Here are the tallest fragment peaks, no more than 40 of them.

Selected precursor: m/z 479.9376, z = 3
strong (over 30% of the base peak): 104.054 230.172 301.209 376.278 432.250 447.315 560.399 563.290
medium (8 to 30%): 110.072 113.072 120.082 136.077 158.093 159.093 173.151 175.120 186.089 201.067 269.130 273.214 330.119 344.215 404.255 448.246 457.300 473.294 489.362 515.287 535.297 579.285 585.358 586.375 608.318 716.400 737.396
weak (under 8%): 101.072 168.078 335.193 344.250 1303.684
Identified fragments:
y1	376.28
y2	447.32
y3	560.40
b1	301.21
b2	432.25
b3	579.29
b3-CH4SO	515.29
a1	273.21
a2	404.26
Imm-M	104.05
Imm-W	159.09
intact tag	230.17
Assignment: [+229.1629]-AMM[+15.9949]PW[+15.9949]IAK[+229.1629] - low or [+229.1629]-AMM[+15.9949]P[+15.9949]WIAK[+229.1629] - very low or [+229.1629]-AM[+15.9949]MPW[+15.9949]IAK[+229.1629] - very low or [+229.1629]-AM[+15.9949]M[+15.9949]PWIAK[+229.1629] - very low
Same sequence; the site is what is uncertain.
Protein: Ketol-acid reductoisomerase (NADP(+)) (ilvC, Q0KCU2); Position in protein: 322-329; Neutral mass: 1436.791 Da

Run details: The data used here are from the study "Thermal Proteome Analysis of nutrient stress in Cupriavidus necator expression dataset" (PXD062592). In terms of species, the sample is from Cupriavidus necator H16. Sample conditions: strain: H16; material: cells. Protein digestion was performed with trypsin. Spectra were acquired on Q Exactive. Fragments with a clear isotope pattern were recalculated as singly charged ions.